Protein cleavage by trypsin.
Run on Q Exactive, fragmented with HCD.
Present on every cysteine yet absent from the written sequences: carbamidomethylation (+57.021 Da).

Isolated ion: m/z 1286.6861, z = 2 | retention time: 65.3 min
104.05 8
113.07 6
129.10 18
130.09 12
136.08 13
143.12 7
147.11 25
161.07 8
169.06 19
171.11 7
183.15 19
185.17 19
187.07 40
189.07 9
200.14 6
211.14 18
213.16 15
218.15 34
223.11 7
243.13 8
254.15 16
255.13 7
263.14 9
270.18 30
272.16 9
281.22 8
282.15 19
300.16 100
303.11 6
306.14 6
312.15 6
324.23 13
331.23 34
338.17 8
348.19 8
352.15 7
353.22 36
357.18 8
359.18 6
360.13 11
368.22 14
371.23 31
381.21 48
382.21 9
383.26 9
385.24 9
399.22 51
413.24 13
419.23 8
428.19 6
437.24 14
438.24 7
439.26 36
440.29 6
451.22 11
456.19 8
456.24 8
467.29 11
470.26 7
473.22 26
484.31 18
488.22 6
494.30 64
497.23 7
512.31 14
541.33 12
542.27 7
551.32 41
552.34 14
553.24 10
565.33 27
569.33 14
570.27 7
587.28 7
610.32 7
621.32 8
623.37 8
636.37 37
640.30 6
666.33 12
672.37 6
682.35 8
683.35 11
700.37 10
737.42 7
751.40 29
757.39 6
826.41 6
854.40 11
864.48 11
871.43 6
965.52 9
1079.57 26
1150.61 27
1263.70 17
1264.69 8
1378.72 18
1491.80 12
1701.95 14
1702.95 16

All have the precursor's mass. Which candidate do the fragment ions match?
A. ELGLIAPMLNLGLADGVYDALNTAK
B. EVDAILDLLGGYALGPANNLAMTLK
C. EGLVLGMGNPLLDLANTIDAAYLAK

C fits best.

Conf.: confident
Peak assignments: {"imm(M)": 104.05, "y1-H2O": 129.10, "y1-NH3": 130.09, "imm(Y)": 136.08, "int(GL-CO)": 143.12, "y1": 147.11, "int(GM-CO)": 161.07, "b2-H2O": 169.06, "int(GL)": 171.11, "int(PL-CO)": 183.15, "int(LV-CO)": 185.17, "b2": 187.07, "int(GM)": 189.07, "y2-H2O": 200.14, "int(PL)": 211.14, "int(LV)": 213.16, "y2": 218.15, "int(GLV)": 270.18, "a3": 272.16, "b3-H2O": 282.15, "b3": 300.16, "int(MGN)": 303.11, "int(AAY)": 306.14, "int(PLL)": 324.23, "y3": 331.23, "int(AYL)": 348.19, "int(LGMG)": 359.18, "int(GMGN)": 360.13, "a4": 371.23, "b4-H2O": 381.21, "int(GNPL)": 382.21, "int(GLVL)": 383.26, "b4": 399.22, "int(LDLA)": 413.24, "int(AAYL)": 419.23, "int(PLLD)": 439.26, "a5": 484.31, "y4": 494.30, "b5": 512.31, "a6": 541.33, "b6-H2O": 551.32, "int(PLLDL)": 552.34, "y5": 565.33, "b6": 569.33, "int(PLLDLA)": 623.37, "y6": 636.37, "a7": 672.37, "b7-H2O": 682.35, "b7": 700.37, "y7": 751.40, "b8": 757.39, "b9-NH3": 854.40, "y8": 864.48, "b9": 871.43, "y9": 965.52, "y10": 1079.57, "y11": 1150.61, "y12": 1263.70, "y13": 1378.72, "y14": 1491.80, "y16": 1701.95, "y16 M+1": 1702.95}